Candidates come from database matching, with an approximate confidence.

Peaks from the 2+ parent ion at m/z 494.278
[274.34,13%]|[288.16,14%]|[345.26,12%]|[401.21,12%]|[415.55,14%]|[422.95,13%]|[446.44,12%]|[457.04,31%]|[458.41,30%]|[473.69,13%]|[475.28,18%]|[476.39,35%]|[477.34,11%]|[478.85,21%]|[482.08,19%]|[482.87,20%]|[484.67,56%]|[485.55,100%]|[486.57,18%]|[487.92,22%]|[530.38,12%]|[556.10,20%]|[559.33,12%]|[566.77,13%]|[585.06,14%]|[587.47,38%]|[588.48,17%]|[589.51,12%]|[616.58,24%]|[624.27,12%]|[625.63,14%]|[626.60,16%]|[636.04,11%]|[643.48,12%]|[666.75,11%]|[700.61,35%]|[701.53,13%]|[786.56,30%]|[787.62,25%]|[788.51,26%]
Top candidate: TGELELAVR (0.99)
Modifications: none | Elemental formula: C42H74N12O15 | Monoisotopic mass: 986.5397 Da | Explained intensity: 38% | Bonds covered: 6 of 8 | From protein: C2 domain-containing protein (SELMODRAFT_123924, D8SSQ2) | Taxon: Selaginella moellendorffii | Neutral mass: 986.541 Da
Assignments: 274.34 [y2], 288.16 [b3], 345.26 [y3], 401.21 [b4], 415.55 [y7++], 458.41 [y4], 485.55 [prec-H2O++], 530.38 [b5], 587.47 [y5], 588.48 [y5 isotope], 643.48 [b6], 700.61 [y6], 701.53 [y6 isotope]

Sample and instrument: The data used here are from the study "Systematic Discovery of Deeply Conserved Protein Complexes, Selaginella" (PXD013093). Sample organism: Selaginella moellendorffii. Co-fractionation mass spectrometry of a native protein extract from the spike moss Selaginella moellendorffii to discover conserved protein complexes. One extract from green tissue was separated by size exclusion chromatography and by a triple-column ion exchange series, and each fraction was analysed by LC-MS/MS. Recorded for this sample: run type: fraction series; material: green tissue; extract: native protein extract, size exclusion chromatography; fraction: SEC fraction 05. The digestion used trypsin. What were the spectra measured on? Orbitrap Fusion Lumos. Fragment m/z values are accurate only to about 0.5.